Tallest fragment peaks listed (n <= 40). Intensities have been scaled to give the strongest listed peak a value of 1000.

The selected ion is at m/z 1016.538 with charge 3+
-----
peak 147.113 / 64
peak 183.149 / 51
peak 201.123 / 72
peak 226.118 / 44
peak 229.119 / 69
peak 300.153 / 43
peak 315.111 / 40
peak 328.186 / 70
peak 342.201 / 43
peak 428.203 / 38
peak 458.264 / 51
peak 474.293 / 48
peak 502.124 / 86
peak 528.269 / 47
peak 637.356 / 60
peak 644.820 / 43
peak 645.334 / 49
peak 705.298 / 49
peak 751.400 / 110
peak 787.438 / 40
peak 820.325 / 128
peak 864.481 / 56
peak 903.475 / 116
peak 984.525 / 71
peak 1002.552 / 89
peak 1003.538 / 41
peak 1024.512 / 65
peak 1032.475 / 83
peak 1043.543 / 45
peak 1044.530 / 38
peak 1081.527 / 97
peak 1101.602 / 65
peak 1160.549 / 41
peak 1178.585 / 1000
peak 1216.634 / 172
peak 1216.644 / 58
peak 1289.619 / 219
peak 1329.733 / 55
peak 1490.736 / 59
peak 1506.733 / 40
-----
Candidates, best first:
* DKTISSSLAVVDLIDAIQPGC[+57.0215]INYDLVK, high
Mods: carbamidomethylation on C21; Matched intensity: 76%; Bond coverage: 14 of 27; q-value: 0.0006
Peak identities: 147.113 -> y1; 201.123 -> internal IS; 226.118 -> b2-18; 229.119 -> internal DL; 300.153 -> internal IDA; 315.111 -> internal PGC[+57.0215]; 328.186 -> internal VDL; 342.201 -> internal DLI; 458.264 -> b4; 474.293 -> y4; 528.269 -> b5-17; 637.356 -> y5; 644.820 -> y11-18^2; 705.298 -> internal PGC[+57.0215]INY; 751.400 -> y6; 864.481 -> y7; 903.475 -> b9; 984.525 -> b10-18; 1002.552 -> b10; 1003.538 -> b20-18^2; 1024.512 -> y8; 1081.527 -> y9; 1101.602 -> b11; 1178.585 -> y10; 1216.644 -> b12; 1289.619 -> y11-17; 1329.733 -> b13

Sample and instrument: Sample source (organism): Cricetulus griseus. Protease used: trypsin. The instrument used was Q Exactive HF. Processing: isotope clusters collapsed and converted to charge 1; other peaks left as measured.